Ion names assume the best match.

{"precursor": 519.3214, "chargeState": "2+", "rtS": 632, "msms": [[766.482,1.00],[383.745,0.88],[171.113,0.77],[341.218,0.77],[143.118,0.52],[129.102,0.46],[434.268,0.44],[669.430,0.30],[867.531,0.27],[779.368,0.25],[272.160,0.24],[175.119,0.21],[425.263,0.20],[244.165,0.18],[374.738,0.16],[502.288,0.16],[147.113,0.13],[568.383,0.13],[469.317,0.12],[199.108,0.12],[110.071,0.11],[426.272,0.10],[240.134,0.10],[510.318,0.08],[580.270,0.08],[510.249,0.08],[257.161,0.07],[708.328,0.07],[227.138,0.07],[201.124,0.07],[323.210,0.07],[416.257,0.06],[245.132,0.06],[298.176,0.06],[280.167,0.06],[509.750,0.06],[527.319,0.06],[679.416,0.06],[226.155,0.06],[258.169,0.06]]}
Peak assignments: 147.113 -> y1 | 244.165 -> y2 | 341.218 -> y3 | 469.317 -> y4 | 568.383 -> y5 | 669.430 -> y6 | 766.482 -> y7 | 383.745 -> y7++ | 867.531 -> y8 | 434.268 -> y8++ | 171.113 -> b2 | 272.160 -> b3 | 129.102 -> y1-H2O | 226.155 -> y2-H2O | 227.138 -> y2-NH3 | 323.210 -> y3-H2O | 374.738 -> y7-H2O++ | 425.263 -> y8-H2O++ | 679.416 -> b7-H2O | 143.118 -> a2 | 510.318 -> parent-H2O++ | 199.108 -> int(TP) | 201.124 -> int(VT) | 280.167 -> int(VTP-H2O) | 298.176 -> int(VTP) | 426.272 -> int(PTVK)
First choice: AVTPTVKPPK
Conf.: 99%
Modified residues: none
Calculated mass: 1036.6281 Da
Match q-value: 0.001
Observed mass: 1036.628 Da
Termini: one end was not made by the enzyme

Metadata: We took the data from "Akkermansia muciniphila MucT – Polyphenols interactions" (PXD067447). The sample was obtained from Akkermansia muciniphila ATCC BAA-835. Sample conditions: strain: MucT (ATCC BAA-835); material: cells; medium: basal medium; treatment: vehicle control; time: 21 h. Digested with trypsin. MS instrument: Orbitrap Exploris 480 | fragmentation: HCD.